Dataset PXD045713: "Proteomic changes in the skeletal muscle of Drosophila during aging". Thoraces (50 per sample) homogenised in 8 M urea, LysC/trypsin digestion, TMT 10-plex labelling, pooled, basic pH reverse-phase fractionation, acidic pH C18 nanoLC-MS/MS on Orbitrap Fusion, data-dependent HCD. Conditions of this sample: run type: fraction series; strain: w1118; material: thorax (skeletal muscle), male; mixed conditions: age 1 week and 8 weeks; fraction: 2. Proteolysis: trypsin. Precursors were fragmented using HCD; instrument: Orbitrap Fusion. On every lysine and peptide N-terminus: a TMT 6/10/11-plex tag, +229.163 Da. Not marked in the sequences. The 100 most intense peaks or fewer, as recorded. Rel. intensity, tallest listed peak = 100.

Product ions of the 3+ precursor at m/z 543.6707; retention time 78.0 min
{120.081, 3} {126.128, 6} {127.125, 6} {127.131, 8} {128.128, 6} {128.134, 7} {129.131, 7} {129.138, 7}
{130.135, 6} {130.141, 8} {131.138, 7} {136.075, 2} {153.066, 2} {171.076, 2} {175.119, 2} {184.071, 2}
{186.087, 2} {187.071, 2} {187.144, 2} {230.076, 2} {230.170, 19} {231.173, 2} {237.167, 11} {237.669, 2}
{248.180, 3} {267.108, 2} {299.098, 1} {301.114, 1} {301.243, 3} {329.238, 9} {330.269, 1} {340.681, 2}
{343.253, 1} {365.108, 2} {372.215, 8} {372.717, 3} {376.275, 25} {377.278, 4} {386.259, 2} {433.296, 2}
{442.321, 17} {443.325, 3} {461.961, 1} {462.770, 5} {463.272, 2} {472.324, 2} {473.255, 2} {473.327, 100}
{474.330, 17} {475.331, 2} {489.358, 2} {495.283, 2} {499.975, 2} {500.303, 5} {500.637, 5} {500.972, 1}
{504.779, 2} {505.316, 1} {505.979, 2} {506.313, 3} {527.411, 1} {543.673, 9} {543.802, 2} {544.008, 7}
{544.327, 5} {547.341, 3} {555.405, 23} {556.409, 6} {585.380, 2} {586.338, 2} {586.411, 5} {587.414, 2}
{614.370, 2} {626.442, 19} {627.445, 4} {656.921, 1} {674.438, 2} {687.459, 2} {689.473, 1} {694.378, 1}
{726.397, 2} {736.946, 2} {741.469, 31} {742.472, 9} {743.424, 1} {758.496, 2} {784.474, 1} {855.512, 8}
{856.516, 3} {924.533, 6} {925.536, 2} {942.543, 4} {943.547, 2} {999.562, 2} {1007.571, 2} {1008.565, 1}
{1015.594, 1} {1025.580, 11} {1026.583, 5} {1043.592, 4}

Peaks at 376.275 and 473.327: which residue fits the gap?
Gap 97.052: proline (P), residue mass 97.053.

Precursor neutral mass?
1627.990 Da, from (m/z − 1.00728) × 3.

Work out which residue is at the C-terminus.
Lysine, i.e. K.

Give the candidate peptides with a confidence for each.
VILADNSTIPK
Probability correct: 0.99
Next best: n/a

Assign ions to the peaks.
376.275 (y1), 473.327 (y2), 237.167 (y2++), 586.411 (y3), 687.459 (y4), 329.238 (b1), 442.321 (b2), 555.405 (b3), 626.442 (b4), 741.469 (b5), 855.512 (b6), 942.543 (b7), 1043.592 (b8), 924.533 (b7-H2O), 1025.580 (b8-H2O), 301.243 (a1), 527.411 (a3), 1015.594 (a8), 543.673 (precursor+++), 187.071 (internal AD), 230.076 (internal DN), 301.114 (internal ADN), 230.170 (intact tag), 126.128 (tag reporter), 127.125 (tag reporter), 127.131 (tag reporter), 128.128 (tag reporter), 128.134 (tag reporter), 129.131 (tag reporter), 129.138 (tag reporter), 130.135 (tag reporter), 130.141 (tag reporter), 131.138 (tag reporter), 231.173 (intact tag isotope), 237.669 (y2++ isotope), 377.278 (y1 isotope), 443.325 (b2 isotope), 474.330 (y2 isotope), 475.331 (y2 2nd isotope), 544.008 (precursor+++ isotope), 556.409 (b3 isotope), 587.414 (y3 isotope), 627.445 (b4 isotope), 742.472 (b5 isotope), 856.516 (b6 isotope), 925.536 (b7-H2O isotope), 943.547 (b7 isotope), 1026.583 (b8-H2O isotope)

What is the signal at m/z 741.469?
The peak at m/z 741.469 is assigned to b5, which represents the first 5 residues (VILAD), charge 1+.

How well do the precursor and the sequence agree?
Calculation gives m/z 543.6711, hence an error of -0.7 ppm.

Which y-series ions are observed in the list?
y1, y2, y3 and y4.

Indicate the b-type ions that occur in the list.
b1, b2, b3, b4, b5, b6, b7 and b8.